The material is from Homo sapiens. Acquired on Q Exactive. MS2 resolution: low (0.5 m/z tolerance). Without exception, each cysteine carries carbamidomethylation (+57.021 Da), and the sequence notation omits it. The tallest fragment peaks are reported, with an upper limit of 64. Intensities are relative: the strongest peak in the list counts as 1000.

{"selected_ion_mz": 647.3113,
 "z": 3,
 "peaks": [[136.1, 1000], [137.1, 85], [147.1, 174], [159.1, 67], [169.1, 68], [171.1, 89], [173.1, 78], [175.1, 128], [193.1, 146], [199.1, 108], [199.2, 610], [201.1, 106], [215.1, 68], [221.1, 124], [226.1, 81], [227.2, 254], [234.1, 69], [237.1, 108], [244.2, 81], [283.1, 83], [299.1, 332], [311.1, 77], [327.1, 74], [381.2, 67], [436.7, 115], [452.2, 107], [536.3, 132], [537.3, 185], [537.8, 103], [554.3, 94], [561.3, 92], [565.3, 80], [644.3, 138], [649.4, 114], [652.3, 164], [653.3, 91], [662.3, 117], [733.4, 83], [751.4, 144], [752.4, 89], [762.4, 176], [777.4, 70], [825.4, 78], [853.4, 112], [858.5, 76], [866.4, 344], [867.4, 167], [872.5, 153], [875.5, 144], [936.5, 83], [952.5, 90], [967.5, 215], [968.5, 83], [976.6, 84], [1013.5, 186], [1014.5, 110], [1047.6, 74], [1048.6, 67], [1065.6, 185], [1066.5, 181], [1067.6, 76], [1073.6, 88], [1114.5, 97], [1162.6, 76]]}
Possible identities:
#1 (ac)-RS(ph)S(ph)DIISLLVSIYGSK (45%)
#2 SAFVRTQWPSPEEYDK (20%)
Neutral mass: 1938.912 Da
Assignments under the best match:
147.1: y1+
234.1: y2+
866.4: y8+
199.2: b1+
381.2: b5++
537.8: b8++
825.4: b13++
1162.6: y11-NH3+
171.1: a1+
136.1: imm Y
867.4: y8+ 13C